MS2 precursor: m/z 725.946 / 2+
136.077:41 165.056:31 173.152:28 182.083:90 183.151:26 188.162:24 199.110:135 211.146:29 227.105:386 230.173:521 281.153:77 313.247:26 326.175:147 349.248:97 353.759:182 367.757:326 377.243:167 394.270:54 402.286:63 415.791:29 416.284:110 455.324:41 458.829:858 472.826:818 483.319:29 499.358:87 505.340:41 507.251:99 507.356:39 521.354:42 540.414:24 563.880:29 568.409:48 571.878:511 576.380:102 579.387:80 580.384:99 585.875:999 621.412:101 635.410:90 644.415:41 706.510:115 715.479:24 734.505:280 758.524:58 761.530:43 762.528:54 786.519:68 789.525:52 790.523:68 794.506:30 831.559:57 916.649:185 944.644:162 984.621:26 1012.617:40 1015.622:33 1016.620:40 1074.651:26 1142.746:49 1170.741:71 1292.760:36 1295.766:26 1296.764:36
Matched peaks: b6^2 585.875, b4^2 472.826, cleaved tag 230.173, b2 734.505, a4 916.649, b1 377.243, b4 944.644, PEV internal 326.175, a2 706.510, y4 507.251, a1 349.248, b7^2 635.410, y1 182.083, y2 281.153, b6 1170.741, b3 831.559, a6 1142.746, K(+229.16)PL internal 568.409, b5^2 521.354, immonium Y 136.077, y7 1074.651
Likeliest peptide: (+229.16)-FK(+229.16)PLPEVY - 0.99
PTMs: a TMT 6/10/11-plex tag on the N-terminus and a TMT 6/10/11-plex tag on K2
Elemental formula: C66[13C]8H113N11[15N]2O16
Theoretical neutral mass: 1449.8637 Da
Bond coverage: 7 of 7
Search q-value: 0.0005
Organism: Desulfitobacterium hafniense
Peptide ends: one end was not made by the enzyme
Residues whose order the peaks leave open: none

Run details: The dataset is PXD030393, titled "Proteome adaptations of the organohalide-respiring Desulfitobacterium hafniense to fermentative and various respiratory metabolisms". Sample from Desulfitobacterium hafniense DCB-2. Cell pellets sonicated, SDS-solubilised, FASP digestion with Lys-C/trypsin, TMT10plex labelling, pooled, OFF-Gel fractionation into 12 fractions; nano RP C18 LC on Orbitrap Fusion Lumos, top-speed DDA with HCD. Recorded for this sample: strain: DCB-2; material: cells; extract: OFF-Gel peptide fraction; fraction: 07. Protease used: trypsin. Acquisition: HCD on Orbitrap Fusion Lumos.